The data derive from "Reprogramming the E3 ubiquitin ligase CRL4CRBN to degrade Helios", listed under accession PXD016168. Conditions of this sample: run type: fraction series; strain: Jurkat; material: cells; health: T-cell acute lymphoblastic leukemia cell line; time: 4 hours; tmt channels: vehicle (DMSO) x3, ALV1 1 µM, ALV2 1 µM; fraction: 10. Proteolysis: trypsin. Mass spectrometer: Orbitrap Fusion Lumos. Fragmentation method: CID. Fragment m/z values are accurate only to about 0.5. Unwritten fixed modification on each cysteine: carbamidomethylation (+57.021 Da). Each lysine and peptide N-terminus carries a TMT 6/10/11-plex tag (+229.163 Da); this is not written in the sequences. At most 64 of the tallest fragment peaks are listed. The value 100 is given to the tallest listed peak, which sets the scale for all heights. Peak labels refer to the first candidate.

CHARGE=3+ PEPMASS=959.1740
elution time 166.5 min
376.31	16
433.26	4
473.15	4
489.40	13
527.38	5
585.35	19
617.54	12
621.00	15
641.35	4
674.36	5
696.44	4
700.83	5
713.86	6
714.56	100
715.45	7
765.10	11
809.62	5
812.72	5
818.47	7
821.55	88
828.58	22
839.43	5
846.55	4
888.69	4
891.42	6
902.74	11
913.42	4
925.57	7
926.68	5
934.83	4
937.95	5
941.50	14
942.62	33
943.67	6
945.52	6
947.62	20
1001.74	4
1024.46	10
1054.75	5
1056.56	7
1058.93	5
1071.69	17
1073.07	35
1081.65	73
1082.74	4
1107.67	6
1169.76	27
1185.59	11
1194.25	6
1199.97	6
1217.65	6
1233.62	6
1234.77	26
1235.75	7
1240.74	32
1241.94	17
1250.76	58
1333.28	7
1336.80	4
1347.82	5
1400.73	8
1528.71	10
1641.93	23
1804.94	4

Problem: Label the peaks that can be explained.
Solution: y1 +K = 376.31 | y2 +L = 489.40 | y3 +Q = 617.54 | y4 +P = 714.56 | y5 +N = 828.58 | y7 +EN = 1071.69 | y8 +Y = 1234.77 | y9 +I = 1347.82 | y9++ = 674.36 | y11++ +CQ = 818.47 | b3 +ALI = 527.38 | b8 = 1056.56 | b9 +L = 1169.76 | b9++ = 585.35 | b10 +A = 1240.74 | b10++ = 621.00 | b11 +C = 1400.73 | b12 +Q = 1528.71 | b12++ = 765.10 | b13 +I = 1641.93 | b13++ = 821.55 | b14 +Y = 1804.94 | b16++ +EN = 1024.46 | b17++ +N = 1081.65 | b19++ +PQ = 1194.25 | b20++ +L = 1250.76 | y4-H2O = 696.44 | y7-NH3 = 1054.75 | y8-NH3 = 1217.65 | y11-H2O++ = 809.62 | y6 or b7 = 942.62 | y4 iso1 = 715.45 | y8 iso1 = 1235.75

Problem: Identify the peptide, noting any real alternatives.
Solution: ALINGDENLACQIYENNPQLK
Confidence in the match: 0.99